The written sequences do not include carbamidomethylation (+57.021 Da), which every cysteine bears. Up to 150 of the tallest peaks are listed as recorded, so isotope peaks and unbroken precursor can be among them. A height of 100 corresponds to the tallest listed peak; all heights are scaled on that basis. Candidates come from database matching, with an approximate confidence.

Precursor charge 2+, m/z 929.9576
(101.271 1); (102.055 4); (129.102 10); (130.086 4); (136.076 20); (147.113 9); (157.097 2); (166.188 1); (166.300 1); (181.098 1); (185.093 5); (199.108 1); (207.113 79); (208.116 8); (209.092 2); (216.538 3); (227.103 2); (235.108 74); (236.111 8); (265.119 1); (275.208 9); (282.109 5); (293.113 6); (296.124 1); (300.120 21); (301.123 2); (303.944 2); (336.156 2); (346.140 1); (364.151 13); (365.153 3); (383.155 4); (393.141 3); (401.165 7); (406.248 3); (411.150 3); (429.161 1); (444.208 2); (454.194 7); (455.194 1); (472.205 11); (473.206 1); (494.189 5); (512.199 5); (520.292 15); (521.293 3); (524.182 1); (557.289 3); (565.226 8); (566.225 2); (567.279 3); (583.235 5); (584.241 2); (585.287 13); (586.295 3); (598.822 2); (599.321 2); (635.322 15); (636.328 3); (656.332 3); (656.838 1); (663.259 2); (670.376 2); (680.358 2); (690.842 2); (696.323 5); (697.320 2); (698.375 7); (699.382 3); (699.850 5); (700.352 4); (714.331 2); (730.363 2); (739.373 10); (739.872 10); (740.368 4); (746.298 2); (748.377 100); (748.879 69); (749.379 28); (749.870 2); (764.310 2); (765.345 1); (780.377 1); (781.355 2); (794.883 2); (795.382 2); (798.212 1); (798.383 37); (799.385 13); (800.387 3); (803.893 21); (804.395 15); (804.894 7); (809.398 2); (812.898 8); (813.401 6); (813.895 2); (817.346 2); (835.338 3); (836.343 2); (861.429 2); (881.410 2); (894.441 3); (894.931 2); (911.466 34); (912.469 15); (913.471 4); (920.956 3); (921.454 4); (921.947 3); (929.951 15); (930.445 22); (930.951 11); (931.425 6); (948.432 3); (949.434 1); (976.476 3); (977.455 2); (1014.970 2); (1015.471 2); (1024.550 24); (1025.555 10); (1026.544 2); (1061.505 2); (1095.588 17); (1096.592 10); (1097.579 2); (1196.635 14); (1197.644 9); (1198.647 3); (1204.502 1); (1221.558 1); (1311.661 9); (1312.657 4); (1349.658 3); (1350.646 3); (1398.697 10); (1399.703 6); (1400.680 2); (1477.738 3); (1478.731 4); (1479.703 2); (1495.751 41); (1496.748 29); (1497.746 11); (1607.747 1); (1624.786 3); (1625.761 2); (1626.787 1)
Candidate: AYEPSDTALLYDNMKK 90%
Modifications: none | Formula: C82H127N19O28S | Calculated monoisotopic mass: 1857.8819 Da | Cleavages seen: 14 of 15 | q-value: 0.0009 | Source protein: Anterior gradient protein 2 homolog (Agr2, O88312) | Neutral mass: 1857.901 Da | Peptide ends: one end was not made by the enzyme
Peak assignments: 147.113 -> y1; 275.208 -> y2; 406.248 -> y3; 520.292 -> y4; 635.322 -> y5; 798.383 -> y6; 911.466 -> y7; 1024.550 -> y8; 1095.588 -> y9; 1196.635 -> y10; 598.822 -> y10++; 1311.661 -> y11; 656.332 -> y11++; 1398.697 -> y12; 699.850 -> y12++; 1495.751 -> y13; 748.377 -> y13++; 1624.786 -> y14; 812.898 -> y14++; 235.108 -> b2; 364.151 -> b3; 663.259 -> b6; 764.310 -> b7; 948.432 -> b9; 129.102 -> y1-H2O; 130.086 -> y1-NH3; 780.377 -> y6-H2O; 781.355 -> y6-NH3; 690.842 -> y12-H2O++; 1477.738 -> y13-H2O; 1478.731 -> y13-NH3; 739.373 -> y13-H2O++; 803.893 -> y14-H2O++; 346.140 -> b3-H2O; 746.298 -> b7-H2O; 207.113 -> a2; 336.156 -> a3; 929.951 -> precursor++; 157.097 -> internal-PS-CO; 185.093 -> internal-PS; 199.108 -> internal-EP-CO; 209.092 -> internal-EP-H2O; 227.103 -> internal-EP; 265.119 -> internal-YE-CO; 282.109 -> internal-PSD-H2O; 293.113 -> internal-YE; 300.120 -> internal-PSD; 393.141 -> internal-YDN; 401.165 -> internal-PSDT; 429.161 -> internal-EPSD; 472.205 -> internal-PSDTA; 524.182 -> internal-YDNM; 585.287 -> internal-PSDTAL; 102.055 -> E immonium; 136.076 -> Y immonium; 208.116 -> a2 13C; 236.111 -> b2 13C; 301.123 -> internal-PSD 13C; 365.153 -> b3 13C; 473.206 -> internal-PSDTA 13C; 521.293 -> y4 13C; 586.295 -> internal-PSDTAL 13C; 599.321 -> y10++ 13C; 636.328 -> y5 13C; 656.838 -> y11++ 13C; 700.352 -> y12++ 13C; 739.872 -> y13-H2O++ 13C; 740.368 -> y13-H2O++ 13C2; 748.879 -> y13++ 13C; 749.379 -> y13++ 13C2; 799.385 -> y6 13C; 800.387 -> y6 13C2; 804.395 -> y14-H2O++ 13C; 804.894 -> y14-H2O++ 13C2; 813.401 -> y14++ 13C; 912.469 -> y7 13C; 913.471 -> y7 13C2; 930.445 -> precursor++ 13C; 930.951 -> precursor++ 13C2; 949.434 -> b9 13C; 1025.555 -> y8 13C; 1096.592 -> y9 13C; 1197.644 -> y10 13C; 1198.647 -> y10 13C2; 1312.657 -> y11 13C; 1399.703 -> y12 13C; 1496.748 -> y13 13C; 1497.746 -> y13 13C2

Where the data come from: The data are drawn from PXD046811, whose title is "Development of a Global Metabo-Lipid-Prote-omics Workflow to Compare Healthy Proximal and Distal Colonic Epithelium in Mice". In terms of species, the sample is from Mus musculus. Sample details: genotype: wild type; health: healthy. Digestion enzyme: trypsin. Fragmentation by HCD; spectra measured on Q Exactive HF-X.